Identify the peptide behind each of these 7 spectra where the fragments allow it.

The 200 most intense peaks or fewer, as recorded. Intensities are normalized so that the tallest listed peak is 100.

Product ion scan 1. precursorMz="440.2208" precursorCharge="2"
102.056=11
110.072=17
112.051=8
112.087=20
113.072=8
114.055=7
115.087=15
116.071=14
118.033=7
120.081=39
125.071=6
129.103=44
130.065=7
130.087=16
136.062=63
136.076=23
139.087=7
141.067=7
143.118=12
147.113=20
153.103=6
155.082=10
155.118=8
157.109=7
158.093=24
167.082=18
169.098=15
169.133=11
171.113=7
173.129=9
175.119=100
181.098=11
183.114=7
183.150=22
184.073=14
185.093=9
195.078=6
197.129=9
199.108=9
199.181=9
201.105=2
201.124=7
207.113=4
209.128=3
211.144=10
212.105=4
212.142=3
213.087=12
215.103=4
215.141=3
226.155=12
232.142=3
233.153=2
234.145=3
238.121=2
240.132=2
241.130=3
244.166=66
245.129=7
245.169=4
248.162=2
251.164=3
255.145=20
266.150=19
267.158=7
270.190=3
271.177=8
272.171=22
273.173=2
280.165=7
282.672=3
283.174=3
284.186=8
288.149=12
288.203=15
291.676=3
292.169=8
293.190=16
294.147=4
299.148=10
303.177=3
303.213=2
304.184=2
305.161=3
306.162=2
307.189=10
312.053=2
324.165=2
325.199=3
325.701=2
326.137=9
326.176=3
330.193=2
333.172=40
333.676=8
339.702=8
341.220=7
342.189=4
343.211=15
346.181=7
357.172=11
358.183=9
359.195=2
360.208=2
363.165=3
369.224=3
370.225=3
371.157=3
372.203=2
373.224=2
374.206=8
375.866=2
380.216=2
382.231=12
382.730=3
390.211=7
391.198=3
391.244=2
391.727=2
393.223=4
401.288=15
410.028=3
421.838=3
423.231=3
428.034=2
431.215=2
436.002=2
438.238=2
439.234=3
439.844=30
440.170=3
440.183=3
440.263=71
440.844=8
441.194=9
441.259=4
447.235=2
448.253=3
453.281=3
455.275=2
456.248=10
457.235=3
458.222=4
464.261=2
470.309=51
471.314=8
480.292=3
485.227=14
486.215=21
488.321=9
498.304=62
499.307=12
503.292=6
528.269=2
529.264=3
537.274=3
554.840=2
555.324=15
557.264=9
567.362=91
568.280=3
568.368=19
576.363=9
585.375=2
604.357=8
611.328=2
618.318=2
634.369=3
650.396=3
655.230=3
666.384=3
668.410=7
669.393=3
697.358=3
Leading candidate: (+42.01)-ATPS(+79.97)LLR
Conf.: 98%
Could also be: n/a
Fragment annotation: 175.119 is y1; 567.362 is y5-H3PO4; 470.309 is y4-H3PO4; 333.172 is y5++; 158.093 is y1-NH3; 112.087 is imm. R-NH3; 568.368 is y5-H3PO4 isotope; 288.203 is y2; 401.288 is y3; 471.314 is y4-H3PO4 isotope; 271.177 is y2-NH3; 333.676 is y5++ isotope; 284.186 is y5-H3PO4++; 114.055 is b1; 157.109 is y1-H2O; 668.410 is y6-H3PO4; 215.103 is b2; 294.147 is b3-H2O; 568.280 is y4; 270.190 is y2-H2O; 431.215 is precursor-H2O++; 324.165 is y5-H2O++

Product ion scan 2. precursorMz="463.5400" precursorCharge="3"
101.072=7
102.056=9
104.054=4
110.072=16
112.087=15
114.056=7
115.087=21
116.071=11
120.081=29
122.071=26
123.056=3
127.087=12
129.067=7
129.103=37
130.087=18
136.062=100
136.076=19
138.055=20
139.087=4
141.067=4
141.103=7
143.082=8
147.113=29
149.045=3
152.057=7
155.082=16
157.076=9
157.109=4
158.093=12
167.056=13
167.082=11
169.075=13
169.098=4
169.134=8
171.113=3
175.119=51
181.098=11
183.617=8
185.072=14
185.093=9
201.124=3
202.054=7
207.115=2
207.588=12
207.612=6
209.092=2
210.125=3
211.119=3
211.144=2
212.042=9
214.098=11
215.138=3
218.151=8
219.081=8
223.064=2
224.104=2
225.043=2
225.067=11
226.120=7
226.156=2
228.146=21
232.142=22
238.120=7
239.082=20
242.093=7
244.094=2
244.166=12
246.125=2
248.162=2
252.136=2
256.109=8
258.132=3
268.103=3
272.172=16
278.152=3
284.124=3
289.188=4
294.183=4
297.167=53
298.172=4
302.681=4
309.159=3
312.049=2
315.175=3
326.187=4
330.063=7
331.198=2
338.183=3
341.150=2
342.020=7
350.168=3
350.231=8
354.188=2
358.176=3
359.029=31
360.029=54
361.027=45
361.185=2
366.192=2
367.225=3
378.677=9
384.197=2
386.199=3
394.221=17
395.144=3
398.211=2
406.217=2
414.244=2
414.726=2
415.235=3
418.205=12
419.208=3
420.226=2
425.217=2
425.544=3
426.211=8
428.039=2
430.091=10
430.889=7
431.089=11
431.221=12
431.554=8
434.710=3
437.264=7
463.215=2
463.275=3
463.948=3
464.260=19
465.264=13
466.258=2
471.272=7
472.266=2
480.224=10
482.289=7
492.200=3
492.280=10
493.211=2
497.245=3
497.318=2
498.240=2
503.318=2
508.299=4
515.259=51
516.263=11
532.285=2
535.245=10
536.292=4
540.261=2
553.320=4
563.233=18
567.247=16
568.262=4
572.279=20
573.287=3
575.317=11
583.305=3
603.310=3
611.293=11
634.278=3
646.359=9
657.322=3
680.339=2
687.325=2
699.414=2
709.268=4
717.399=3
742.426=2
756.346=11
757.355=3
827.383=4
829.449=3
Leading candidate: RAS(+79.97)EANISSSMR
Conf.: 75%
Could also be: RASEANIS(+79.97)SSMR, 5%
The site of the modification is ambiguous.
Fragment annotation under the best match: 297.167 is b3-H3PO4; 175.119 is y1; 228.146 is b2; 112.087 is imm. R-NH3; 158.093 is y1-NH3; 611.293 is b6-H3PO4; 480.224 is y4; 102.056 is imm. E; 426.211 is b4-H3PO4; 157.109 is y1-H2O; 709.268 is b6; 104.054 is imm. M; 298.172 is b3-H3PO4 isotope; 497.245 is b5-H3PO4; 211.119 is b2-NH3; 395.144 is b3; 680.339 is y6

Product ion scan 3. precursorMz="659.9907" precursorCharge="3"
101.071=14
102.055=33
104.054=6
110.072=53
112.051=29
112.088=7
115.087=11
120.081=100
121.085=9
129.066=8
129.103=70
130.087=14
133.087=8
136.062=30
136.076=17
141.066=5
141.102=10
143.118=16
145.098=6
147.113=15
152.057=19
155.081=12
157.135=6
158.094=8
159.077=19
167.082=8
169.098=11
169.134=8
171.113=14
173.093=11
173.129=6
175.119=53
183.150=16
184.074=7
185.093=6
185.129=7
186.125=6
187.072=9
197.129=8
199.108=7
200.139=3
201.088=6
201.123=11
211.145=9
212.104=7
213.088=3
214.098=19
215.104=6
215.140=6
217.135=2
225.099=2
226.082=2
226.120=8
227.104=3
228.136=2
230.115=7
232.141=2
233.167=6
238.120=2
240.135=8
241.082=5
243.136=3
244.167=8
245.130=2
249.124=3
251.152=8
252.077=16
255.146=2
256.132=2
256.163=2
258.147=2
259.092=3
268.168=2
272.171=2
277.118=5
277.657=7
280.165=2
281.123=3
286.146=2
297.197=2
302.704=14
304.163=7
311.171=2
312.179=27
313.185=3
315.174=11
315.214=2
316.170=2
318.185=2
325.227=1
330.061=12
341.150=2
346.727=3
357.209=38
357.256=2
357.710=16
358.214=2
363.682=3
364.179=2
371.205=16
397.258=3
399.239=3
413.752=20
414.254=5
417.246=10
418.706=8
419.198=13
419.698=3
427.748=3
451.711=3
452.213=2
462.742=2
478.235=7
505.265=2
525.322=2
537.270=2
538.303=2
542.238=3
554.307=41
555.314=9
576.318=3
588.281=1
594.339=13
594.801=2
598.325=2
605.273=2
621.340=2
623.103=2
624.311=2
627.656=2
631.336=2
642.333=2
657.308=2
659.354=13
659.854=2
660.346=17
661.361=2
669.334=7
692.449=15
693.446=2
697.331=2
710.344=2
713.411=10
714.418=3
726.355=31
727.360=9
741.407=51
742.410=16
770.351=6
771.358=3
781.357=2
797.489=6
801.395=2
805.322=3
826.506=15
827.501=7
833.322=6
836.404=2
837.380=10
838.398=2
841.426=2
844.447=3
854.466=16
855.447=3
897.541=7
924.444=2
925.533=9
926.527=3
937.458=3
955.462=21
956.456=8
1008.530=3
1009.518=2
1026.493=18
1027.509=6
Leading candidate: ASRPLS(+79.97)FIATQGDHLER
Conf.: 90%
Could also be: AS(+79.97)RPLSFIATQGDHLER, 10%
The site of the modification is ambiguous.
Fragment annotation under the best match: 120.081 is imm. F; 175.119 is y1; 110.072 is imm. H; 741.407 is b7-H3PO4; 554.307 is y4; 102.055 is imm. E; 726.355 is y6; 955.462 is y8; 159.077 is b2; 1026.493 is y9; 742.410 is b7-H3PO4 isotope; 371.205 is b7-H3PO4++; 101.071 is imm. Q; 419.198 is y7-NH3++; 594.339 is b6-H3PO4; 837.380 is y7-NH3; 417.246 is y3; 925.533 is b9-H3PO4; 555.314 is y4 isotope; 727.360 is y6 isotope; 121.085 is imm. F isotope; 418.706 is y7-H2O++; 158.094 is b3++; 478.235 is y8++; 304.163 is y2; 112.088 is imm. R-NH3; 669.334 is y5; 277.657 is y4++; 141.066 is b2-H2O; 419.698 is y7-NH3++ isotope; 937.458 is y8-H2O; 427.748 is b8-H3PO4++; 363.682 is y6++; 399.239 is y3-H2O; 836.404 is y7-H2O; 781.357 is b14++

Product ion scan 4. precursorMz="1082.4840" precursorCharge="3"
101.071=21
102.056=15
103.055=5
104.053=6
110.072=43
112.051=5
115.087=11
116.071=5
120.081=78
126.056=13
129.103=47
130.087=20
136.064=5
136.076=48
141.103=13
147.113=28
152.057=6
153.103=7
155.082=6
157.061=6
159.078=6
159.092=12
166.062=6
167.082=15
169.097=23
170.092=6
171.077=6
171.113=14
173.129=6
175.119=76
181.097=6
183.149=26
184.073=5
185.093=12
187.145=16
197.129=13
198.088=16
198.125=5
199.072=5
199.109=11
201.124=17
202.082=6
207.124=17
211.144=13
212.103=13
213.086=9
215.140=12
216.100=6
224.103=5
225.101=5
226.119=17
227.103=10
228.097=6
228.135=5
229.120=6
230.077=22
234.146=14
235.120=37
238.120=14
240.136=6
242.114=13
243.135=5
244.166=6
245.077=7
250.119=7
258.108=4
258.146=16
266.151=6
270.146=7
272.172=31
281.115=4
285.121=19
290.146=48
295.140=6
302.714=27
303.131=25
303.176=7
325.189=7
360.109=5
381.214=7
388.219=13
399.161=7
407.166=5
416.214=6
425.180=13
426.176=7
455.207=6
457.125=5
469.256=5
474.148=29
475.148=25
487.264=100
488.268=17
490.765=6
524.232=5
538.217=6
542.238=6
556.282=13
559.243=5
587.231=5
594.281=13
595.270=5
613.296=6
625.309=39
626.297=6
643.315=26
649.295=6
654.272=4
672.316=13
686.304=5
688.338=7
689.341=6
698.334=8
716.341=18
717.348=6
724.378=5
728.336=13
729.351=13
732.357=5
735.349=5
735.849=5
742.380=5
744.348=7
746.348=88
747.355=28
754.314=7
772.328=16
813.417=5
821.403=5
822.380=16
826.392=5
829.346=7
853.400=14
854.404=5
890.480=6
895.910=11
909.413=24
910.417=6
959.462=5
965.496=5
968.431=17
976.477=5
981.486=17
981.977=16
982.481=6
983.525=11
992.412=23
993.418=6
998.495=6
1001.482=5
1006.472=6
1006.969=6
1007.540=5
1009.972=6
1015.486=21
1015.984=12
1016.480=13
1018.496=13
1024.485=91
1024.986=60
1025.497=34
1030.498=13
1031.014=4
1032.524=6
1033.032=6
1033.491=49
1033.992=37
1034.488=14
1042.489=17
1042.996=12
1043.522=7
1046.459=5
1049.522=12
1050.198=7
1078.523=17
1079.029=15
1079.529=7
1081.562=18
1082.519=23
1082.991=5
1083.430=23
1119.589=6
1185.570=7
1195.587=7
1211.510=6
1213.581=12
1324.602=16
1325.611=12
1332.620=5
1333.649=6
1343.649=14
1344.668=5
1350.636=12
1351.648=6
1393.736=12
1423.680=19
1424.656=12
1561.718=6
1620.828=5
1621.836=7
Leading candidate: GYPHSASEYPPPPQVQS(+79.97)PSLHYPPFDDR
Conf.: 90%
Could also be: n/a
Fragment annotation: 746.348 is y6; 120.081 is imm. F; 175.119 is y1; 136.076 is imm. Y; 290.146 is y2; 110.072 is imm. H; 747.355 is y6 isotope; 909.413 is y7; 992.412 is b9; 101.071 is imm. Q; 1078.523 is y19-H3PO4++; 981.486 is y17-H3PO4++; 1079.029 is y19-H3PO4++ isotope; 102.056 is imm. E; 1343.649 is y11; 728.336 is y6-H2O; 672.316 is y11++; 1079.529 is y19-H3PO4++ 2nd isotope; 325.189 is int(PQV); 829.346 is b8; 649.295 is y5; 993.418 is b9 isotope; 542.238 is b5; 910.417 is y7 isotope; 455.207 is b4; 595.270 is b6-H2O; 1046.459 is y8; 524.232 is b5-H2O

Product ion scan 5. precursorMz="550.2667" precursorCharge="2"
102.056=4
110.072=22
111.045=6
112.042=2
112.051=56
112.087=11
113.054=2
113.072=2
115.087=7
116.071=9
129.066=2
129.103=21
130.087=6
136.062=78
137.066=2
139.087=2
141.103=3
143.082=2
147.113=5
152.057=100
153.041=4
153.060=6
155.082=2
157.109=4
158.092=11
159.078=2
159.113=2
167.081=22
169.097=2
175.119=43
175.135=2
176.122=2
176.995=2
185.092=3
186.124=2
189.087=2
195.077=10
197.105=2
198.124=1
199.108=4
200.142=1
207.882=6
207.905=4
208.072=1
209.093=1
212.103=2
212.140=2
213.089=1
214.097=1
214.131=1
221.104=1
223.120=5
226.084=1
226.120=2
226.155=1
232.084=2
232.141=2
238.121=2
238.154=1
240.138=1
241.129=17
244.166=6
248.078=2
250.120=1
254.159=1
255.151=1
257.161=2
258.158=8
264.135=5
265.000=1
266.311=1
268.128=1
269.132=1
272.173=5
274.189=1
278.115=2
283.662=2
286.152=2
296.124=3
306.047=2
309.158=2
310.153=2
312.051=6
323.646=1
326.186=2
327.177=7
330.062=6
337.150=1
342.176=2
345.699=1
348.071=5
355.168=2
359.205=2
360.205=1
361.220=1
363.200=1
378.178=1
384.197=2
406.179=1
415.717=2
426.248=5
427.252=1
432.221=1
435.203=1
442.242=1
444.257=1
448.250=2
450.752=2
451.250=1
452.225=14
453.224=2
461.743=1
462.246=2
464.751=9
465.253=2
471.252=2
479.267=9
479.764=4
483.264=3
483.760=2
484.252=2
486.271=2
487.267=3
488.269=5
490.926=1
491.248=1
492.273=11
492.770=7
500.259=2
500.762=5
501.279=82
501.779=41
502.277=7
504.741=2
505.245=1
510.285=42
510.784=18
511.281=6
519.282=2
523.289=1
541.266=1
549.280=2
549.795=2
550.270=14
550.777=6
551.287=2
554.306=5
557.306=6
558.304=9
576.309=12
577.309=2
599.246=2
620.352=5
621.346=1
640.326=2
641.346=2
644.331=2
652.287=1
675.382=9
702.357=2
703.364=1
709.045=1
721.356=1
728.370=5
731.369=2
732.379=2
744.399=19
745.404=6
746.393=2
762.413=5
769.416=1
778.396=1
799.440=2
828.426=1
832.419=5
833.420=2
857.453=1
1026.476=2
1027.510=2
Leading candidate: TRS(+79.97)VGASSVR
Conf.: 99%
Could also be: n/a
Fragment annotation: 501.279 is precursor-H3PO4++; 175.119 is y1; 501.779 is precursor-H3PO4++ isotope; 744.399 is y8-H3PO4; 241.129 is b2-NH3; 550.270 is precursor++; 576.309 is y6; 112.087 is imm. R-NH3; 158.092 is y1-NH3; 675.382 is y7; 558.304 is y6-H2O; 258.158 is b2; 502.277 is precursor-H3PO4++ 2nd isotope; 327.177 is b3-H3PO4; 745.404 is y8-H3PO4 isotope; 550.777 is precursor++ isotope; 728.370 is b8-H3PO4; 554.306 is b6-H3PO4; 426.248 is b4-H3PO4; 157.109 is y1-H2O; 483.264 is b5-H3PO4; 448.250 is y4; 257.161 is y2-NH3; 176.122 is y1 isotope; 641.346 is b7-H3PO4; 450.752 is y9-H3PO4++; 577.309 is y6 isotope; 519.282 is y5; 274.189 is y2; 451.250 is y9-H3PO4++ isotope; 652.287 is b6; 427.252 is b4-H3PO4 isotope; 541.266 is precursor-H2O++; 361.220 is y3

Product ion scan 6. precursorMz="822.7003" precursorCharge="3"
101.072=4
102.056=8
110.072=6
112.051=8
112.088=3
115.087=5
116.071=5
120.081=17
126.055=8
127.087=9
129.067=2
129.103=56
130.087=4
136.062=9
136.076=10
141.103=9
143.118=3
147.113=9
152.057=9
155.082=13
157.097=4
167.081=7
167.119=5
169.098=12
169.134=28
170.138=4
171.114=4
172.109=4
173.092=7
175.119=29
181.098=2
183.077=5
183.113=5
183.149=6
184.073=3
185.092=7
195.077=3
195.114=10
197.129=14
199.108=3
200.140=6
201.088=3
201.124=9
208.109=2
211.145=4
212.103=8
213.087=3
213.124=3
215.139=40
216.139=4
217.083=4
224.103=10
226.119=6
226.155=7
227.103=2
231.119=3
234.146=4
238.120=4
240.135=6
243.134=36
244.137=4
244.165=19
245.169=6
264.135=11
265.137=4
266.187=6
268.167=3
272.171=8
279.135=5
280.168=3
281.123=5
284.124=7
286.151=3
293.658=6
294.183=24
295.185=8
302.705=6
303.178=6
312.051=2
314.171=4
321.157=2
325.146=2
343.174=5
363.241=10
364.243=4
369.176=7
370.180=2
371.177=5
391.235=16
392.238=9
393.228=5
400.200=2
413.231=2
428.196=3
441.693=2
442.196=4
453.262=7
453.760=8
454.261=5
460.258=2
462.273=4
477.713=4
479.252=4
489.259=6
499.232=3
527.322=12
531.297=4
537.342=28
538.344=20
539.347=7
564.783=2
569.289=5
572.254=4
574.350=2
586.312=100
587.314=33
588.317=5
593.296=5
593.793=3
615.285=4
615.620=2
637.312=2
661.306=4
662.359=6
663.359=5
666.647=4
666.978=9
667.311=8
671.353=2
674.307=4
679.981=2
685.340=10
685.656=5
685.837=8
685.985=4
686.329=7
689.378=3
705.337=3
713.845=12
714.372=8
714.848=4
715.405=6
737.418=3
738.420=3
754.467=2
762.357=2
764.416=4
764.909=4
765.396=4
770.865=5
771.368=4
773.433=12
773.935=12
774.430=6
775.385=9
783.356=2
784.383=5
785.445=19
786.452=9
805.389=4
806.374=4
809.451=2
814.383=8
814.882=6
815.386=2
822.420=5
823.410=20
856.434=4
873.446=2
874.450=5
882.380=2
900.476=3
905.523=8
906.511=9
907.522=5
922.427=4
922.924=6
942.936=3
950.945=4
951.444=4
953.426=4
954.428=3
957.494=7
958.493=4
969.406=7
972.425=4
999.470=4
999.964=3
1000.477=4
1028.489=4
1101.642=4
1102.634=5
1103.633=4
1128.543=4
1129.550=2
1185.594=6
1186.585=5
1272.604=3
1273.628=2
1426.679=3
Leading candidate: IEAGPGS(+79.97)FSNGPSGGNGDAKPWQR
Conf.: 80%
Could also be: IEAGPGSFS(+79.97)NGPSGGNGDAKPWQR, 20%
The site of the modification is ambiguous.
Fragment annotation under the best match: 586.312 is y4; 215.139 is a2; 243.134 is b2; 587.314 is y4 isotope; 175.119 is y1; 785.445 is y6; 120.081 is imm. F; 713.845 is y14++; 685.340 is y13++; 786.452 is y6 isotope; 685.837 is y13++ isotope; 102.056 is imm. E; 212.103 is int(GPG); 814.383 is y16++; 957.494 is y8; 226.119 is int(AGP); 489.259 is y3; 303.178 is y2; 814.882 is y16++ isotope; 922.924 is y18-H3PO4++ isotope; 1185.594 is y11; 293.658 is y4++; 393.228 is y6++; 569.289 is y4-NH3; 593.296 is y11++; 770.865 is y15++; 588.317 is y4 2nd isotope; 999.470 is b11-H3PO4; 805.389 is y16-H2O++; 950.945 is y19-H3PO4++; 771.368 is y15++ isotope; 244.137 is b2 isotope; 1000.477 is b11-H3PO4 isotope; 1128.543 is y10; 951.444 is y19-H3PO4++ isotope; 101.072 is imm. Q; 922.427 is y18-H3PO4++; 314.171 is b3; 479.252 is y8++; 958.493 is y8 isotope; 705.337 is y14-NH3++; 593.793 is y11++ isotope; 112.088 is imm. R-NH3; 1272.604 is y12; 1426.679 is y14; 900.476 is y7; 286.151 is y2-NH3; 762.357 is y15-NH3++; 815.386 is y16++ 2nd isotope; 1129.550 is y10 isotope; 564.783 is y10++

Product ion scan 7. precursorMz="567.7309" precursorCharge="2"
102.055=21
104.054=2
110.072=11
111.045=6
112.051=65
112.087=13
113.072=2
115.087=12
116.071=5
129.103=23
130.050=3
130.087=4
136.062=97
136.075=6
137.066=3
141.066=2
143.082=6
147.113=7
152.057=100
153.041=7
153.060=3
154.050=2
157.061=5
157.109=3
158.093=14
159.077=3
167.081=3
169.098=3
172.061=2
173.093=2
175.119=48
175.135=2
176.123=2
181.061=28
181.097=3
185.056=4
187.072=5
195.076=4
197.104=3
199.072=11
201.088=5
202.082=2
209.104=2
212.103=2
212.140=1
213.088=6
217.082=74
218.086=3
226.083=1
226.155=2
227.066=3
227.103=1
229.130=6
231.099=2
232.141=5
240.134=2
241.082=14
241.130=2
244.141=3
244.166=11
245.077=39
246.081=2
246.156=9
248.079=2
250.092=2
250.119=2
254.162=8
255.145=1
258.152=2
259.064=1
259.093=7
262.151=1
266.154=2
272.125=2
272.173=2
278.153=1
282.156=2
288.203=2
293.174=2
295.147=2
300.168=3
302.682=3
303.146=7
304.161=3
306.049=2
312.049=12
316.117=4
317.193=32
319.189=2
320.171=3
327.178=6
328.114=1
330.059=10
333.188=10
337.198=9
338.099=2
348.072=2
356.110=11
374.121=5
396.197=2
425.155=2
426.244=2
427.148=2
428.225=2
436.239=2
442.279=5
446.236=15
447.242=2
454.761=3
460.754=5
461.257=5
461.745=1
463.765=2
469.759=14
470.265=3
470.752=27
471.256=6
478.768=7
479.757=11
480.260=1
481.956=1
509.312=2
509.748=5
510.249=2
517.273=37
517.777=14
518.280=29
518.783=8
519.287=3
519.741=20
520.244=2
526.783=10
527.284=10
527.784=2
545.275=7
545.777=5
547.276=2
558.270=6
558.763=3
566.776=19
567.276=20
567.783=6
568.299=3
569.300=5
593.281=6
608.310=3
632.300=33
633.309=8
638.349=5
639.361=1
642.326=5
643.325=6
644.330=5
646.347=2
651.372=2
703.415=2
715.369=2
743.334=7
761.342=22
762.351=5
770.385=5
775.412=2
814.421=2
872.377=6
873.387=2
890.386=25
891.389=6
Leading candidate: EDEQVDDER
Conf.: 90%
Could also be: n/a
Fragment annotation: 217.082 is a2; 175.119 is y1; 245.077 is b2; 890.386 is y7; 761.342 is y6; 102.055 is a1; 158.093 is y1-NH3; 112.087 is imm. R-NH3; 356.110 is b3-H2O; 743.334 is y6-H2O; 872.377 is y7-H2O; 891.389 is y7 isotope; 762.351 is y6 isotope; 374.121 is b3; 218.086 is a2 isotope; 227.066 is b2-H2O; 157.109 is y1-H2O; 304.161 is y2; 873.387 is y7-H2O isotope; 246.081 is b2 isotope; 176.123 is y1 isotope

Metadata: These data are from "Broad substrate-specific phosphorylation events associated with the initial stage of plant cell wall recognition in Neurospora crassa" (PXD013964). Sample from Neurospora crassa. Peptides were generated by digestion with trypsin. Mass spectrometer used: Q Exactive.